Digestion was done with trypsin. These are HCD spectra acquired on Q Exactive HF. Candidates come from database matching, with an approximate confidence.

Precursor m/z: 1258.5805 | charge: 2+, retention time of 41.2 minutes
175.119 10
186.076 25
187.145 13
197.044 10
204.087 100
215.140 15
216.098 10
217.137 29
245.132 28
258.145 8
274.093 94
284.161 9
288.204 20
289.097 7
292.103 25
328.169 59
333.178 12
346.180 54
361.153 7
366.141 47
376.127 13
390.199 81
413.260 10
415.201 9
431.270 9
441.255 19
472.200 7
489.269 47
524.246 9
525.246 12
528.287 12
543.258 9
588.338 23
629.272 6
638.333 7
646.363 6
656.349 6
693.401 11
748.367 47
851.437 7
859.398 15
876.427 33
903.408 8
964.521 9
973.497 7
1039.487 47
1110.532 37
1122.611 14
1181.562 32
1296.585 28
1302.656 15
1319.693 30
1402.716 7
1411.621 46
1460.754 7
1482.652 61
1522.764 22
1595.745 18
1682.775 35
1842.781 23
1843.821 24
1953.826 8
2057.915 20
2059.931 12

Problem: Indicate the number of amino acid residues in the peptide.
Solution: 23 amino acid residues.

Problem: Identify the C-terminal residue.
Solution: Lysine, written K.

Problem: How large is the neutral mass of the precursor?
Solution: It comes to 2515.146 Da, via (m/z − 1.00728) × 2.

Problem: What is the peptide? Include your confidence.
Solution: MLTISQC[Carbamidomethyl]SLADDAAYQC[Carbamidomethyl]VVGGEK, 99%

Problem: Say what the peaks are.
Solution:
- int LT-CO, 187.145
- int LT, 215.140
- int SQ, 216.098
- a2, 217.137
- b2, 245.132
- y2-H2O, 258.145
- int QC[Carbamidomethyl], 289.097
- b3-H2O, 328.169
- y3, 333.178
- b3, 346.180
- int C[Carbamidomethyl]SL, 361.153
- int SQC[Carbamidomethyl], 376.127
- y4, 390.199
- b4-H2O, 441.255
- y5, 489.269
- b5-H2O, 528.287
- y6, 588.338
- b6-H2O, 656.349
- y7, 748.367
- y8-NH3, 859.398
- y8, 876.427
- b8-H2O, 903.408
- y9, 1039.487
- y10, 1110.532
- y11, 1181.562
- y12, 1296.585
- y13, 1411.621
- y14, 1482.652
- y15, 1595.745
- y16, 1682.775
- y17, 1842.781
- y18-NH3, 1953.826
- y19, 2057.915